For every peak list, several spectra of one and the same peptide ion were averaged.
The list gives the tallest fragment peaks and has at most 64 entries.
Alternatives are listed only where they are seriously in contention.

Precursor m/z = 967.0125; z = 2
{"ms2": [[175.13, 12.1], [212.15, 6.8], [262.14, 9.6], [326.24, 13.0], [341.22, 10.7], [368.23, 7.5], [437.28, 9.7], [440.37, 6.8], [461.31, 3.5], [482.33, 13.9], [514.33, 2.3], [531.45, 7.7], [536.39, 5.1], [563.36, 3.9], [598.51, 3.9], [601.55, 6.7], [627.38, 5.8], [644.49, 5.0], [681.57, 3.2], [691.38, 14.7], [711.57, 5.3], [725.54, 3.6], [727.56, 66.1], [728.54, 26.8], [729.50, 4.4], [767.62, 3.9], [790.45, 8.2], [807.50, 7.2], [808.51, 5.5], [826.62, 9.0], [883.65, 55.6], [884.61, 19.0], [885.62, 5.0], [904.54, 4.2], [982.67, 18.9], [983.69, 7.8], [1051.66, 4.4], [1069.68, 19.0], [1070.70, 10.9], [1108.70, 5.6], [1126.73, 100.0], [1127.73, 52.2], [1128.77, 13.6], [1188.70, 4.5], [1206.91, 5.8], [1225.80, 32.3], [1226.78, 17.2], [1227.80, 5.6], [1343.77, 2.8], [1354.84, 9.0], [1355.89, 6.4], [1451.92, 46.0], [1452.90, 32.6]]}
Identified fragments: y1 (175.13); b3 (368.23); b4 (482.33); y5-NH3 (514.33); y5 (531.45); b6-NH3 (691.38); y7 (727.56); y7 isotope (728.54); b7-NH3 (790.45); b7 (807.50); y8 (826.62); y9 (883.65); y9 isotope (884.61); y10 (982.67); y10 isotope (983.69); y11-H2O (1051.66); y11 (1069.68); y11 isotope (1070.70); y12-H2O (1108.70); y12 (1126.73); y12 isotope (1127.73); b12-H2O (1188.70); y13 (1225.80); y13 isotope (1226.78); y14 (1354.84); y14 isotope (1355.89); y15 (1451.92); y15 isotope (1452.90)
First choice: YGFNPEVGSVGVPVAATIR
Estimated confidence: 99%
Modified residues: none
Formula: C88H137N23O26
Calculated monoisotopic mass: 1932.0105 Da
Cleavages seen: 12 of 18
Stretches of unproven order: Y1-F3, P13-V14, A15-I18

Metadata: Species of origin: Zea mays. Which fragmentation method? HCD. MS2 resolution: low (0.5 m/z tolerance).